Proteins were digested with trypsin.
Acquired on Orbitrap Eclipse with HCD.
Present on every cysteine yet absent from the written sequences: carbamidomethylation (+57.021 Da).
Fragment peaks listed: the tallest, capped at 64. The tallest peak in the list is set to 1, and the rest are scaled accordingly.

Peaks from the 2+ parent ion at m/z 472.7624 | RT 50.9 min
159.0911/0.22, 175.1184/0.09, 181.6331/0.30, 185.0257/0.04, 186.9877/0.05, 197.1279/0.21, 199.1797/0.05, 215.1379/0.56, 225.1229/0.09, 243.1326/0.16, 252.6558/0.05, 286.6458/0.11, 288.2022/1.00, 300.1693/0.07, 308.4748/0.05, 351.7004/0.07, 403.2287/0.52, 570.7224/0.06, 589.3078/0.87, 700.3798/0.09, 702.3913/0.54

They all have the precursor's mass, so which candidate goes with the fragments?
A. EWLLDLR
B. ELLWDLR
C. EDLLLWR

The answer is B. b and y ions matched to peaks: 3 for A, 7 for B and 1 for C.

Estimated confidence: very high, 99%
Ion assignments: imm W (159.0911); y1 (175.1184); a2 (215.1379); b2-H2O (225.1229); b2 (243.1326); y4-NH3++ (286.6458); y2 (288.2022); internal LW (300.1693); y5++ (351.7004); y3 (403.2287); y4 (589.3078); y5 (702.3913)